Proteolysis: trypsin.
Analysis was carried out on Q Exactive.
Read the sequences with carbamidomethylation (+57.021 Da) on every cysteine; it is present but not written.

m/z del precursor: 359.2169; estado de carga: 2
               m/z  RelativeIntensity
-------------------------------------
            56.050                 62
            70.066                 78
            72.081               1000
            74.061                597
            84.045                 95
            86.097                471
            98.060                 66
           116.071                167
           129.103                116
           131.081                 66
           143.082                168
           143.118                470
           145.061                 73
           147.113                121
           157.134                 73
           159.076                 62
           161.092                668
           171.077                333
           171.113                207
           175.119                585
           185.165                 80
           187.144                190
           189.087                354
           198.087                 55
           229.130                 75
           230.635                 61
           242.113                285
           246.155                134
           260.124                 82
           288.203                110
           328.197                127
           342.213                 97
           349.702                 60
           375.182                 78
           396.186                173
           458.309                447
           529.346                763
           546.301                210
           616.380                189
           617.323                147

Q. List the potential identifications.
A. TSAVLAR 99%

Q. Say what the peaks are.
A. [(72.081, "Imm-V"), (529.346, "y5"), (161.092, "a2"), (74.061, "a1"), (175.119, "y1"), (86.097, "Imm-L/I"), (143.118, "int(AV-CO)"), (458.309, "y4"), (189.087, "b2"), (171.077, "b2-H2O"), (242.113, "b3-H2O"), (171.113, "int(AV)"), (616.380, "y6"), (246.155, "y2"), (342.213, "y3-NH3"), (260.124, "b3"), (229.130, "y2-NH3"), (131.081, "int(SA-CO)"), (159.076, "int(SA)")]

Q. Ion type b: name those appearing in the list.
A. b2 and b3.

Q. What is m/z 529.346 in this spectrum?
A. At m/z 529.346: y5, corresponding to the last 5 residues (AVLAR), charge 1+.

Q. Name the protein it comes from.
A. Acetyl-coenzyme A carboxylase carboxyl transferase subunit beta (accD, Q9HZA7), residues 184 to 190.